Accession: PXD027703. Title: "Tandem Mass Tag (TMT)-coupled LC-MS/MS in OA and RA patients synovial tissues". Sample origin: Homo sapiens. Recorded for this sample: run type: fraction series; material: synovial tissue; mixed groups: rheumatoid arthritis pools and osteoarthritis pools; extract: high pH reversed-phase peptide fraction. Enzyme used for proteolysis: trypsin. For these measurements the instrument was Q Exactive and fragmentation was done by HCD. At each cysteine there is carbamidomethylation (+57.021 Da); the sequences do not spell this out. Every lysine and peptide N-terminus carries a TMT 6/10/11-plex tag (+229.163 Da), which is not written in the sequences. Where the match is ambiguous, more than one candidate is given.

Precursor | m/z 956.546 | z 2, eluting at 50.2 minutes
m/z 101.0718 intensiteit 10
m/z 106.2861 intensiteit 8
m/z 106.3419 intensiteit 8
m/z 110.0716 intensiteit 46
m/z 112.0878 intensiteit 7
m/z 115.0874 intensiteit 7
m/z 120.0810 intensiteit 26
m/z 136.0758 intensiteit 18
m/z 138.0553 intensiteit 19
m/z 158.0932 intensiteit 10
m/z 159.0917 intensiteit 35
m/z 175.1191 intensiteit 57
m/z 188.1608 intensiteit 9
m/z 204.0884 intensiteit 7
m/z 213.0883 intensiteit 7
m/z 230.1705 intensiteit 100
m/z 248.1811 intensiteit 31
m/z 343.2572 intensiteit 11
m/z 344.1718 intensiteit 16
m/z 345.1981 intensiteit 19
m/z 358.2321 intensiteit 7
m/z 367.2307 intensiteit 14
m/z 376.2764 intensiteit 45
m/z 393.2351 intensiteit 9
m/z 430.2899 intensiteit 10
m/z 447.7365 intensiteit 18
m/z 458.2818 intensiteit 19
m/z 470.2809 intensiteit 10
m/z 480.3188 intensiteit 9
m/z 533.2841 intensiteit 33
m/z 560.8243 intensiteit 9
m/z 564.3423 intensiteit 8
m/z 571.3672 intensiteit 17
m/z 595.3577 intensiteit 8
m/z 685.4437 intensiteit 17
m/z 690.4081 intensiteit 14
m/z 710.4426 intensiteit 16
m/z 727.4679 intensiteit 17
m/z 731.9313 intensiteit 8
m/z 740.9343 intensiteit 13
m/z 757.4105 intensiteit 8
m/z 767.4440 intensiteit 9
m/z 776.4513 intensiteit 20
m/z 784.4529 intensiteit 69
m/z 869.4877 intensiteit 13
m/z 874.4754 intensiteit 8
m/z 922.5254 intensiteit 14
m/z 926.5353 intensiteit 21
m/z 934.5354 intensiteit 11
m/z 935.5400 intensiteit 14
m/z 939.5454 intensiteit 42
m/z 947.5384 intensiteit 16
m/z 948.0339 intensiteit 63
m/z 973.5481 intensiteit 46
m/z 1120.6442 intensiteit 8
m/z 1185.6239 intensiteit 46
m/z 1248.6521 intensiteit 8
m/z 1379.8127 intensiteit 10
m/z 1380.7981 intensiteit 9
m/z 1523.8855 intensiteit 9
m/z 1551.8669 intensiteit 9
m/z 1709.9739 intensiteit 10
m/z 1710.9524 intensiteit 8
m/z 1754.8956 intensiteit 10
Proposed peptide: DLLRPDVVLETAWR (0.99)
Mods: only the fixed ones
Theoretical neutral mass: 1911.0781 Da
Explained intensity: 61%
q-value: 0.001
Protein match: Clathrin heavy chain 1 (CLTC, Q00610)
Location: 1575-1588
Fragment ions:
m/z 101.0718 intensiteit 10 [?]
m/z 106.2861 intensiteit 8 [?]
m/z 106.3419 intensiteit 8 [?]
m/z 110.0716 intensiteit 46 [?]
m/z 112.0878 intensiteit 7 [immonium R-NH3]
m/z 115.0874 intensiteit 7 [?]
m/z 120.0810 intensiteit 26 [?]
m/z 136.0758 intensiteit 18 [?]
m/z 138.0553 intensiteit 19 [?]
m/z 158.0932 intensiteit 10 [y1-NH3]
m/z 159.0917 intensiteit 35 [immonium W]
m/z 175.1191 intensiteit 57 [y1]
m/z 188.1608 intensiteit 9 [?]
m/z 204.0884 intensiteit 7 [?]
m/z 213.0883 intensiteit 7 [int PD]
m/z 230.1705 intensiteit 100 [intact tag]
m/z 248.1811 intensiteit 31 [?]
m/z 343.2572 intensiteit 11 [?]
m/z 344.1718 intensiteit 16 [y2-NH3]
m/z 345.1981 intensiteit 19 [b1]
m/z 358.2321 intensiteit 7 [?]
m/z 367.2307 intensiteit 14 [?]
m/z 376.2764 intensiteit 45 [?]
m/z 393.2351 intensiteit 9 [?]
m/z 430.2899 intensiteit 10 [a2]
m/z 447.7365 intensiteit 18 [?]
m/z 458.2818 intensiteit 19 [b2]
m/z 470.2809 intensiteit 10 [?]
m/z 480.3188 intensiteit 9 [?]
m/z 533.2841 intensiteit 33 [y4]
m/z 560.8243 intensiteit 9 [?]
m/z 564.3423 intensiteit 8 [?]
m/z 571.3672 intensiteit 17 [b3]
m/z 595.3577 intensiteit 8 [?]
m/z 685.4437 intensiteit 17 [?]
m/z 690.4081 intensiteit 14 [b10++]
m/z 710.4426 intensiteit 16 [b4-NH3]
m/z 727.4679 intensiteit 17 [b4]
m/z 731.9313 intensiteit 8 [b11-H2O++]
m/z 740.9343 intensiteit 13 [b11++]
m/z 757.4105 intensiteit 8 [?]
m/z 767.4440 intensiteit 9 [b12-H2O++]
m/z 776.4513 intensiteit 20 [b12++]
m/z 784.4529 intensiteit 69 [y13++]
m/z 869.4877 intensiteit 13 [b13++]
m/z 874.4754 intensiteit 8 [y7]
m/z 922.5254 intensiteit 14 [b6-NH3]
m/z 926.5353 intensiteit 21 [?]
m/z 934.5354 intensiteit 11 [?]
m/z 935.5400 intensiteit 14 [?]
m/z 939.5454 intensiteit 42 [b6]
m/z 947.5384 intensiteit 16 [precursor-H2O++]
m/z 948.0339 intensiteit 63 [precursor-NH3++]
m/z 973.5481 intensiteit 46 [y8]
m/z 1120.6442 intensiteit 8 [?]
m/z 1185.6239 intensiteit 46 [y10]
m/z 1248.6521 intensiteit 8 [?]
m/z 1379.8127 intensiteit 10 [b10]
m/z 1380.7981 intensiteit 9 [?]
m/z 1523.8855 intensiteit 9 [?]
m/z 1551.8669 intensiteit 9 [?]
m/z 1709.9739 intensiteit 10 [?]
m/z 1710.9524 intensiteit 8 [?]
m/z 1754.8956 intensiteit 10 [?]